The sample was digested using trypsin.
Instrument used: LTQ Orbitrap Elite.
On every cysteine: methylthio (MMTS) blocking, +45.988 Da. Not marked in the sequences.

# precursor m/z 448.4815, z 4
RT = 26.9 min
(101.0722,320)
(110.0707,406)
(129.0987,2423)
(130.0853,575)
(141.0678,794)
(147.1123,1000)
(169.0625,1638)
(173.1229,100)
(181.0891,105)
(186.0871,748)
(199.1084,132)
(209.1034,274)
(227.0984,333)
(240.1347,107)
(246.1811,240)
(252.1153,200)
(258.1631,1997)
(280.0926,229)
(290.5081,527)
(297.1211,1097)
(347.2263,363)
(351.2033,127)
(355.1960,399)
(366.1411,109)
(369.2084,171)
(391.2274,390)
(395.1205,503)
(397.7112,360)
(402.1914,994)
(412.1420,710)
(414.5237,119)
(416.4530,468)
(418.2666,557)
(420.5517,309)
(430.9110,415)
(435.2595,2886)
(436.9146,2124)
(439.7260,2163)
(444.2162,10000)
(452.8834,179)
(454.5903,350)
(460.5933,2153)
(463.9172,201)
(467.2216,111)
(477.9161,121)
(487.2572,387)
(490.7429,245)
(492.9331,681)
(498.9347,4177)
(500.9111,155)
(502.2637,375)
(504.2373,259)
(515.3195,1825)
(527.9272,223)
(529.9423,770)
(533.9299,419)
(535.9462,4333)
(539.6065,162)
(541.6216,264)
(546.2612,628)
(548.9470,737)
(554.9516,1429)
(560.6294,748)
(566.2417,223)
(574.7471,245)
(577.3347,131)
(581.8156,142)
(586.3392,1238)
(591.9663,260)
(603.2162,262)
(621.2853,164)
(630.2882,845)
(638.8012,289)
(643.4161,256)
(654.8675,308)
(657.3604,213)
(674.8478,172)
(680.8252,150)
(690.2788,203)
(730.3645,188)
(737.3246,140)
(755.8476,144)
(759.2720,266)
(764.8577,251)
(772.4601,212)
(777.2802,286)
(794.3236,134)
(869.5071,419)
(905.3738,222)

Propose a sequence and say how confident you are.
- (pyro)-QGQDAHSSKPEKPATVK, 0.99

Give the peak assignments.
101.0722 [imm. Q], 110.0707 [imm. H], 130.0853 [y1-NH3], 141.0678 [a2], 147.1123 [y1], 169.0625 [b2], 186.0871 [internal GQ], 209.1034 [internal AH], 246.1811 [y2], 258.1631 [y5++], 280.0926 [b3-NH3], 290.5081 [y8+++], 297.1211 [b3], 347.2263 [y3], 355.1960 [internal KPE], 391.2274 [y11+++], 395.1205 [b4-NH3], 412.1420 [b4], 418.2666 [y4], 435.2595 [y8++], 436.9146 [y12+++], 460.5933 [y13+++], 498.9347 [y14+++], 515.3195 [y5], 541.6216 [y15+++], 560.6294 [y16+++], 566.2417 [b11-NH3++], 574.7471 [b11++], 577.3347 [y11-H2O++], 586.3392 [y11++], 603.2162 [b6-NH3], 630.2882 [b12-NH3++], 638.8012 [b12++], 643.4161 [y6], 654.8675 [y12++], 764.8577 [b15-NH3++], 772.4601 [y7], 777.2802 [b8-NH3], 869.5071 [y8], 905.3738 [b9-NH3]

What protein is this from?
DUF4794 domain-containing protein (HPBE_LOCUS426, A0A183F2Q1), residues 92 to 108.